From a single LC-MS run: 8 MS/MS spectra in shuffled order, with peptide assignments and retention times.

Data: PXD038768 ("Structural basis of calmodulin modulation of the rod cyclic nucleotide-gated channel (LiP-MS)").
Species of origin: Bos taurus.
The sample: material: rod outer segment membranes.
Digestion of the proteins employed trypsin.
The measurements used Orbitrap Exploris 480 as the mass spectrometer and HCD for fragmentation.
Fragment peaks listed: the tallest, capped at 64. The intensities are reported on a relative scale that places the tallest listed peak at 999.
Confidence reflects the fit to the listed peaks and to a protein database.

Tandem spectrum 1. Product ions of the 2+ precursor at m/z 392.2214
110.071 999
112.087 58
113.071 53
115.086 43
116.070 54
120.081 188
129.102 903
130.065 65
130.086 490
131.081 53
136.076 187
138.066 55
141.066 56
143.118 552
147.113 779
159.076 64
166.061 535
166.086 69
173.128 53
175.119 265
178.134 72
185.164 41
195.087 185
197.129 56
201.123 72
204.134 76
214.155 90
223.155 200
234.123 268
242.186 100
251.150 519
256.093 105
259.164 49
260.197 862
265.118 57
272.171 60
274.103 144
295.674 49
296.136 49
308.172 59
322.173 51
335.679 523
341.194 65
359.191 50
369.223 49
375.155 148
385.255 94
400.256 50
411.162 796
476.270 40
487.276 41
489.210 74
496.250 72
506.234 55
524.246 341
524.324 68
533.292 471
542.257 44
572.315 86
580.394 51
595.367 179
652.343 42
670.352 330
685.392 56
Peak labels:
y1 147.113
y2 260.197
y4 476.270
y5 533.292
y6 670.352
y6(2+) 335.679
b2 251.150
b3 308.172
b5 524.246
y1-H2O 129.102
y1-NH3 130.086
y2-H2O 242.186
y6-H2O 652.343
b5-H2O 506.234
a2 223.155
a5 496.250
internal GT-CO 131.081
internal GT-H2O 141.066
internal GT 159.076
internal HG 195.087
internal GTD-H2O 256.093
internal GTD 274.103
internal HGT 296.136
internal HGTD 411.162
Imm-H 110.071
Call: IHGTDLK
Assignment confidence: 98%
Retention time: 23.6 min

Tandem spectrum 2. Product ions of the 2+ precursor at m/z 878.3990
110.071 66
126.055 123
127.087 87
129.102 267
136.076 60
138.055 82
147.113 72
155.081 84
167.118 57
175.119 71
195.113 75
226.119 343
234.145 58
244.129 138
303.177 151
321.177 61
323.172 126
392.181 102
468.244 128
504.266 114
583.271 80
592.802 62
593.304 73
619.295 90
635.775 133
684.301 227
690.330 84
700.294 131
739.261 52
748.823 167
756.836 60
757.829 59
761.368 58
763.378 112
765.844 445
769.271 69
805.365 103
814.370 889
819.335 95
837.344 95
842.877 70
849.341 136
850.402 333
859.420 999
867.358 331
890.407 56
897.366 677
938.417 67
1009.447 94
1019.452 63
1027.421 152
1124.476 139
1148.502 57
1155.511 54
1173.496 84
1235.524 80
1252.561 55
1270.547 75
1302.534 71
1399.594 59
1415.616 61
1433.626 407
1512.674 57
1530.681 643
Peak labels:
y4 504.266
y5 619.295
y6 690.330
y7 761.368
y8 890.407
y9 1019.452
y10 1148.502
y11 1235.524
y13 1433.626
y14 1530.681
y14(2+) 765.844
y15(2+) 814.370
y16(2+) 842.877
b3 226.119
b4 323.172
y13-H2O 1415.616
y14-H2O 1512.674
y14-H2O(2+) 756.836
y15-H2O(2+) 805.365
Call: AGPPPTSEEEAADKDEL
Assignment confidence: 99%
Retention time: 50.8 min

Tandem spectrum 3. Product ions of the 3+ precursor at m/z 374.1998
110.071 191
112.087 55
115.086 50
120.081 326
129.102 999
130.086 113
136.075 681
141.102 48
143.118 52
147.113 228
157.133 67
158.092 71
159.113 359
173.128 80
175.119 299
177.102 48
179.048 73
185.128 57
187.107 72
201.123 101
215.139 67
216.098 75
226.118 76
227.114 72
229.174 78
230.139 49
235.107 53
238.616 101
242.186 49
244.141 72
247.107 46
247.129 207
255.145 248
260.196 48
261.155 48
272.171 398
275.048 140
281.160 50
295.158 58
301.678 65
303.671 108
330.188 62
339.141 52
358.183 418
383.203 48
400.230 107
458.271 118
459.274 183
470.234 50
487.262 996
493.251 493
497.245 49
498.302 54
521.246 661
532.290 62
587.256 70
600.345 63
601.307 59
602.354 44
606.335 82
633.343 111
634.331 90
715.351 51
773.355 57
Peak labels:
y1 175.119
y2 272.171
y3 400.230
y4 487.262
y5 600.345
b2 244.141
b3 358.183
b4 521.246
b5 634.331
y1-NH3 158.092
y2-NH3 255.145
y3-NH3 383.203
y4-NH3 470.234
b2-NH3 227.114
a3 330.188
a4 493.251
a5 606.335
internal LS-CO 173.128
internal LS 201.123
internal SQ 216.098
internal QP 226.118
Imm-R-NH3 112.087
Imm-Y 136.075
Call: SRNYLSQPR
Assignment confidence: 99%
Retention time: 28.0 min

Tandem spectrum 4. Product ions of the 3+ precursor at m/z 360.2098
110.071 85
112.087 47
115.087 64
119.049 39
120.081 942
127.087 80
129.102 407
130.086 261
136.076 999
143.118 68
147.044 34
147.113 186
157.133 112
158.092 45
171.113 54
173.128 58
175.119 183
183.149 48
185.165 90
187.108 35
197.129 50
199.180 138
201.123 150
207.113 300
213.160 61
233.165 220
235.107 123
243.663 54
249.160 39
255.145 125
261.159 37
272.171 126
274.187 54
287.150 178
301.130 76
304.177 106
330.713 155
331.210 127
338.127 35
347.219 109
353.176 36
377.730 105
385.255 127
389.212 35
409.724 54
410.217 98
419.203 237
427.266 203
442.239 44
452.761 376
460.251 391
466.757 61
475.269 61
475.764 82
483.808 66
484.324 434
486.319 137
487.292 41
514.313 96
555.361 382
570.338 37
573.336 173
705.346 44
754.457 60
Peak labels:
y1 147.113
y5(2+) 330.713
b2 304.177
b3 419.203
b6(2+) 410.217
b7(2+) 466.757
y1-H2O 129.102
y1-NH3 130.086
b2-NH3 287.150
b5-NH3 705.346
b5-NH3(2+) 353.176
internal FRPL 514.313
Imm-R-NH3 112.087
Imm-F 120.081
Call: FRDFRPLK
Assignment confidence: 95%
Retention time: 45.8 min

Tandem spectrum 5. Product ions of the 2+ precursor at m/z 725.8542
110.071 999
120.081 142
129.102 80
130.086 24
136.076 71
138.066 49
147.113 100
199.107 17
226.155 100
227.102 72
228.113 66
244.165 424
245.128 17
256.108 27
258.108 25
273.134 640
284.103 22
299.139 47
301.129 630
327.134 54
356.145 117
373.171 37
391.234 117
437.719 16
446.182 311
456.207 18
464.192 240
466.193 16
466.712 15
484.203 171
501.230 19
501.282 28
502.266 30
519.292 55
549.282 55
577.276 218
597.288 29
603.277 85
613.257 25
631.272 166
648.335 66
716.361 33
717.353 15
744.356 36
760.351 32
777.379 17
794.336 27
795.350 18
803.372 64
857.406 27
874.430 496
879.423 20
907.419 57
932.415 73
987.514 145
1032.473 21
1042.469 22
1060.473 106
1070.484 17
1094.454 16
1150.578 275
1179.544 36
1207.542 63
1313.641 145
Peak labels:
y1 147.113
y2 244.165
y3 391.234
y4 519.292
y5 648.335
y6 777.379
y7 874.430
y7(2+) 437.719
y8 987.514
y9 1150.578
y10 1313.641
b2 301.129
b3 464.192
b4 577.276
b6 803.372
b7 932.415
b7(2+) 466.712
b8 1060.473
b9 1207.542
y1-H2O 129.102
y1-NH3 130.086
y2-H2O 226.155
y4-H2O 501.282
y4-NH3 502.266
y6-NH3 760.351
y7-NH3 857.406
b3-H2O 446.182
b8-H2O 1042.469
a2 273.134
a4 549.282
a8 1032.473
a9 1179.544
internal PE-CO 199.107
internal PE 227.102
internal FP 245.128
internal EQ 258.108
internal YY-CO 299.139
internal YY 327.134
internal PEE 356.145
internal PEEQ 484.203
internal PEEQF 631.272
Imm-H 110.071
Imm-F 120.081
Imm-Y 136.076
Call: HYYLPEEQFPK
Assignment confidence: 99%
Retention time: 70.6 min

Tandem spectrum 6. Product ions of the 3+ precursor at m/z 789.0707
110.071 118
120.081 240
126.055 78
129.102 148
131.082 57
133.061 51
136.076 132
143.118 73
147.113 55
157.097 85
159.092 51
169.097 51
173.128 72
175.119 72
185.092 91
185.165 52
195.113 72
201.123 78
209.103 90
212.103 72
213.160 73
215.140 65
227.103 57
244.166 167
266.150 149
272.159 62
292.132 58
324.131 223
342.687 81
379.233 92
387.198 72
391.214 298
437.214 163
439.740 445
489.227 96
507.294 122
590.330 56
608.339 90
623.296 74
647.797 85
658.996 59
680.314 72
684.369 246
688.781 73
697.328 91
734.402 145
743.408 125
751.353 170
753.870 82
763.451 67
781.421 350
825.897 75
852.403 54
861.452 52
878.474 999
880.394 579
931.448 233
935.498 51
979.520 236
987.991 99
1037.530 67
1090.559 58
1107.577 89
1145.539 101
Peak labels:
y3 387.198
y6 684.369
y6(2+) 342.687
y7 781.421
y7(2+) 391.214
y8 878.474
y8(2+) 439.740
y9 979.520
y10 1107.577
y14(2+) 743.408
b2 209.103
b3 324.131
b4 437.214
b5 623.296
b6 680.314
b7 751.353
b8 880.394
b9(2+) 489.227
b11 1145.539
y8-NH3 861.452
y10-NH3 1090.559
y14-H2O(2+) 734.402
a8 852.403
internal PS-CO 157.097
internal PA 169.097
internal SL-CO 173.128
internal PS 185.092
internal PP 195.113
internal SL 201.123
internal EP 227.103
internal PPA 266.150
internal PPAL 379.233
internal PPALQ 507.294
internal PPALQT 608.339
Imm-H 110.071
Imm-W 159.092
Call: AHDIWGAEPPALQTPPPSLPRD
Assignment confidence: 99%
Retention time: 97.6 min

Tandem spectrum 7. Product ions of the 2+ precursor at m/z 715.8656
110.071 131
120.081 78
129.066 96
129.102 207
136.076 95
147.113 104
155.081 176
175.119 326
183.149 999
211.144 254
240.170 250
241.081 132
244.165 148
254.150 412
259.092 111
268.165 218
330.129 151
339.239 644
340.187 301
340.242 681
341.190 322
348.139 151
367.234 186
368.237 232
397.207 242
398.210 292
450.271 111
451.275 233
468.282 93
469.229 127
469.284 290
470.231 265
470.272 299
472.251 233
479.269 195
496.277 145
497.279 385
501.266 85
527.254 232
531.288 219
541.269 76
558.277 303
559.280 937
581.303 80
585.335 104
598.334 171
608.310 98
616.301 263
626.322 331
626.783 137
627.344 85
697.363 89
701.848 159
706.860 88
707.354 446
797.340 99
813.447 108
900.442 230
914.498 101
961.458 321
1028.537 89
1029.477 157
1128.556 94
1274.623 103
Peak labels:
y1 175.119
y4 531.288
y8 961.458
y11 1274.623
b4 470.272
b8 900.442
b9 1029.477
b10 1128.556
precursor-H2O(2+) 706.860
precursor-NH3(2+) 707.354
Call: RVVDSVEDEVQR
Assignment confidence: 99%
Retention time: 44.4 min

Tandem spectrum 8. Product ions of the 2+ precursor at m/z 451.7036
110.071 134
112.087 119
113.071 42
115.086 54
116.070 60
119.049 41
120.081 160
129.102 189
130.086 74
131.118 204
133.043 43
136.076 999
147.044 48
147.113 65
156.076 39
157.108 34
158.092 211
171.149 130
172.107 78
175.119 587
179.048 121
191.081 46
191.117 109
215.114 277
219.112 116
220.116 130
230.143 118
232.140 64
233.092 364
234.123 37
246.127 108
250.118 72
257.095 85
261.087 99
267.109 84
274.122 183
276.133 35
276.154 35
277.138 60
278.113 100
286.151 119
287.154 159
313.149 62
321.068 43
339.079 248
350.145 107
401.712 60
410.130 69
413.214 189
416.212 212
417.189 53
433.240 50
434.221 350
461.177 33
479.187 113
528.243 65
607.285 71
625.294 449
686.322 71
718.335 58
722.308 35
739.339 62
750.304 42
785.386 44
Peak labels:
y1 147.113
y2 276.154
y3 413.214
y4 528.243
y5 625.294
y5(2+) 313.149
y6 739.339
b2 278.113
y1-H2O 129.102
y1-NH3 130.086
y5-H2O 607.285
y6-NH3 722.308
b2-NH3 261.087
a2 250.118
internal PDH 350.145
internal PDHE 479.187
Imm-H 110.071
Imm-Y 136.076
Call: YNPDHEK
Assignment confidence: 99%
Retention time: 8.4 min